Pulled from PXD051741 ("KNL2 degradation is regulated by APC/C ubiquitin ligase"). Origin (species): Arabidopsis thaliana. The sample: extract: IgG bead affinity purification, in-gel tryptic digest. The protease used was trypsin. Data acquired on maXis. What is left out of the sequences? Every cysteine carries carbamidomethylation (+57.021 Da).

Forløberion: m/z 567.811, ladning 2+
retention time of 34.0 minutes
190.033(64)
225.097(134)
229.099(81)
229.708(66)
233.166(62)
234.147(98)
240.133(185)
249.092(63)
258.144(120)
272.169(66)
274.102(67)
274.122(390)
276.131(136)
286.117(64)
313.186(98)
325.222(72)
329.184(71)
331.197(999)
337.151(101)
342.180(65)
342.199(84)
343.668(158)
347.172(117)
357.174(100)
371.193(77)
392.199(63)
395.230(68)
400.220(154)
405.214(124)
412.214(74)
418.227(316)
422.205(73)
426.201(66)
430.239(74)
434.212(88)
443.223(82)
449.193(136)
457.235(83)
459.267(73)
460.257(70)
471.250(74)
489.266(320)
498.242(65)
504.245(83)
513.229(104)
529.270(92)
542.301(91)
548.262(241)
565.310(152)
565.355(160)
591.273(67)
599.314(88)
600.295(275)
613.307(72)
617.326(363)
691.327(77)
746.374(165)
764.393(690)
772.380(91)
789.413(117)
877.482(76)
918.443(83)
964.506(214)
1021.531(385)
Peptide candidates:
1) IGSLFQASPSK (99%)
PTMs: none
Formula: C51H83N13O16
Calculated mass: 1133.6081 Da
Share of listed intensity explained: 56%
Peak annotations:
234.15 y2 +SK
331.20 y3 +P
418.23 y4 +S
489.27 y5 +A
617.33 y6 +Q
764.39 y7 +F
877.48 y8 +L
964.51 y9 +S
1021.53 y10 +G
258.14 b3 +IGS
313.19 y3-H2O
400.22 y4-H2O
471.25 y5-H2O
599.31 y6-H2O
600.30 y6-NH3
746.37 y7-H2O
430.24 y8-H2O 2+
240.13 b3-H2O
276.13 internal-FQ
347.17 internal-FQA
405.21 internal-GSLF
460.26 internal-LFQA